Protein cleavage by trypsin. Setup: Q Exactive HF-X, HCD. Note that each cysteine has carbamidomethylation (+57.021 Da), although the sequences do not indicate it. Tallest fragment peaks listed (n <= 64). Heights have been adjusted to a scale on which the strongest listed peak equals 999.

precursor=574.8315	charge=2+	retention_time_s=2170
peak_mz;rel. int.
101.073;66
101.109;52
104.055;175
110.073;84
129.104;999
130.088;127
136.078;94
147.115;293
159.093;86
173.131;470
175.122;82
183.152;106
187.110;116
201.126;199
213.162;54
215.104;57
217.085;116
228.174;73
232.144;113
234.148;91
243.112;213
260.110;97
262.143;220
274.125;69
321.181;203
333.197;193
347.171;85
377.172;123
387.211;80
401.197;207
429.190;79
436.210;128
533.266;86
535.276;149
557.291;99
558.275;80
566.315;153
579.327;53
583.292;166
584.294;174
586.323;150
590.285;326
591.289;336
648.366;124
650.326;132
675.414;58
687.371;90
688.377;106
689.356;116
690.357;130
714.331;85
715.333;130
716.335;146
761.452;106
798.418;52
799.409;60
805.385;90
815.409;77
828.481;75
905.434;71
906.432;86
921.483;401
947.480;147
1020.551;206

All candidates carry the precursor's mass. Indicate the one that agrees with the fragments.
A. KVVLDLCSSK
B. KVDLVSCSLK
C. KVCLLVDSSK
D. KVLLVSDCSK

KVCLLVDSSK, candidate C. Matched b and y ion counts: 7 for A, 4 for B, 11 for C and 5 for D.

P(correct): 0.99
Labelled peaks: {"y1-H2O": 129.104, "y8": 921.483, "y1": 147.115, "y9": 1020.551, "y3": 321.181, "precursor-NH3++": 566.315, "y5": 535.276, "y4": 436.210, "y1-NH3": 130.088, "y6": 648.366, "y7": 761.452, "y2": 234.148, "int(CLL)": 387.211, "b7": 828.481, "b2": 228.174, "a1": 101.109}
Probable second peptide in the scan: TTHTAAMVTDVGGVDDK [z=3] - y2 262.143, y3 377.172, y5 533.266, b6 583.292, y6 590.285, y7 689.356, b7 714.331, y9 905.434